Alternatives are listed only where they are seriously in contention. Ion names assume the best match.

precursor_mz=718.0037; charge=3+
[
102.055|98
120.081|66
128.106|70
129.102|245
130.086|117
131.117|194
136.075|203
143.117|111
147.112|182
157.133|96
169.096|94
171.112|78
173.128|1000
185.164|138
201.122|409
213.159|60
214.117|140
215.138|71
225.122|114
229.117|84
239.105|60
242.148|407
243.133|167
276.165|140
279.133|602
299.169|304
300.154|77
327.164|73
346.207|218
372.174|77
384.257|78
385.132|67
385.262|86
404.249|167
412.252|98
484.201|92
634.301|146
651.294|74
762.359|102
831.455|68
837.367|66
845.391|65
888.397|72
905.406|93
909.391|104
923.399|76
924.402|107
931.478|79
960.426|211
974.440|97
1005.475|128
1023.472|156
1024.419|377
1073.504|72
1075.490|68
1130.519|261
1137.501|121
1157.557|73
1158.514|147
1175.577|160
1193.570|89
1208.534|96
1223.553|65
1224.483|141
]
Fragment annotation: y1 (147.11); y4 (404.25); y6 (634.30); y7 (762.36); y8 (909.39); y9 (1024.42); y10 (1137.50); y11 (1208.53); y18+++ (651.29); b2 (201.12); y1-H2O (129.10); y1-NH3 (130.09); y8-CH4SO (845.39); y9-CH4SO (960.43); y10-CH4SO (1073.50); a2 (173.13); int. VEA (300.15); int. IEE (372.17); E immonium (102.06)
Assignment: SIIEESGVEAIDM[Oxidation]QDDGTVK (prob. 0.90)
Chemical formula: C88H146N22O38S
Matched intensity: 39%
Bond coverage: 9 of 19
Neutral mass: 2150.989 Da

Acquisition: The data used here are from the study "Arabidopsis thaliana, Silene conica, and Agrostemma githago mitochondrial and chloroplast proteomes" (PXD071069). The sample: organism: Arabidopsis thaliana; strain: Col-0; material: purified chloroplasts from rosette leaves; time: about 9 weeks after sowing; medium: potting mix, short day (10 h light); extract: PreOmics iST lysis, S-trap tryptic digest. Proteins were subjected to digestion with trypsin. Fragmentation by HCD; spectra measured on Q Exactive HF.